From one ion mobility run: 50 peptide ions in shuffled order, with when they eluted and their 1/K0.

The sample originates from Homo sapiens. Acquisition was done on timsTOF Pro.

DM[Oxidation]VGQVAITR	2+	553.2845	35.6	0.870
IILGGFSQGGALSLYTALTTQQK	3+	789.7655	97.6	1.094
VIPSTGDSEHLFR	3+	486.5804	44.2	0.795
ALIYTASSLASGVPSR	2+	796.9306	52.8	1.050
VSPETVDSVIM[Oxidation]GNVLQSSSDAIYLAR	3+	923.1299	90.5	1.114
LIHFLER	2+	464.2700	41.4	0.853
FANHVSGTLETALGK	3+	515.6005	46.9	0.774
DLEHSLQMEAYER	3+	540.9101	54.6	0.825
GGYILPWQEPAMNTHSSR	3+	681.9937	62.5	0.914
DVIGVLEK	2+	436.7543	51.5	0.783
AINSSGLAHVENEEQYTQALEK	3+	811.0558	54.3	1.036
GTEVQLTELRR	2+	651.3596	36.6	0.968
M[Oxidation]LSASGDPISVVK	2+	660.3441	48.7	0.955
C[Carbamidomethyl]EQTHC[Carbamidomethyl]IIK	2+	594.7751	16.5	0.900
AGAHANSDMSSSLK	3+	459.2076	18.0	0.766
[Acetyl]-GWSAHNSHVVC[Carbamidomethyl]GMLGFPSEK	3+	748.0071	73.6	0.968
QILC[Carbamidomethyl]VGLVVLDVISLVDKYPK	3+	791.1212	114.1	1.080
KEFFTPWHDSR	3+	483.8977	39.9	0.777
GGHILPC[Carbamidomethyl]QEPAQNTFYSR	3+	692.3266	45.4	0.875
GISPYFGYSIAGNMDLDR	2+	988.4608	81.7	1.152
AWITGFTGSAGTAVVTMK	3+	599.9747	76.0	0.950
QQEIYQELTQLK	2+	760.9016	63.8	1.059
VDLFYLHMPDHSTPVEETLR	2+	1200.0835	74.5	1.311
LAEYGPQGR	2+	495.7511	23.6	0.828
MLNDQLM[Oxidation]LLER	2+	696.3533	65.5	1.000
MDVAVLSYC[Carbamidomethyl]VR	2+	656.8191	63.7	0.980
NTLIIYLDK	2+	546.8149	61.9	0.905
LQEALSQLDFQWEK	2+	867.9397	75.8	1.091
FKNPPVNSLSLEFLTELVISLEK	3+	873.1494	111.3	0.993
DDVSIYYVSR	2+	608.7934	51.3	0.917
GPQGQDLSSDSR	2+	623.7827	18.1	0.886
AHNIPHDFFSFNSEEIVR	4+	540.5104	65.3	0.856
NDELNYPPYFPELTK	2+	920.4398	78.3	1.114
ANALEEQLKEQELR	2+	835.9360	46.1	1.102
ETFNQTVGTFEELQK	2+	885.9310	64.2	1.104
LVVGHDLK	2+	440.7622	24.5	0.815
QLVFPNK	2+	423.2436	36.5	0.780
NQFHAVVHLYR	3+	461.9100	35.8	0.789
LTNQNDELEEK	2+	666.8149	23.7	0.950
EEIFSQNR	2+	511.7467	28.8	0.840
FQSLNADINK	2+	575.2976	38.7	0.895
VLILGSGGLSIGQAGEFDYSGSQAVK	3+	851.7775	84.8	1.156
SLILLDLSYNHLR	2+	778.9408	77.2	1.088
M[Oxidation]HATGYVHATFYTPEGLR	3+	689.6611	47.1	0.958
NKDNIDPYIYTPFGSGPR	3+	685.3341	65.2	0.878
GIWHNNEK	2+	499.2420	10.1	0.842
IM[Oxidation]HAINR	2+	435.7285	2.5	0.780
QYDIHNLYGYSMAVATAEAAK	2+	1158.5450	75.8	1.261
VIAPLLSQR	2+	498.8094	49.2	0.865
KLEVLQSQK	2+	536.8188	22.0	0.887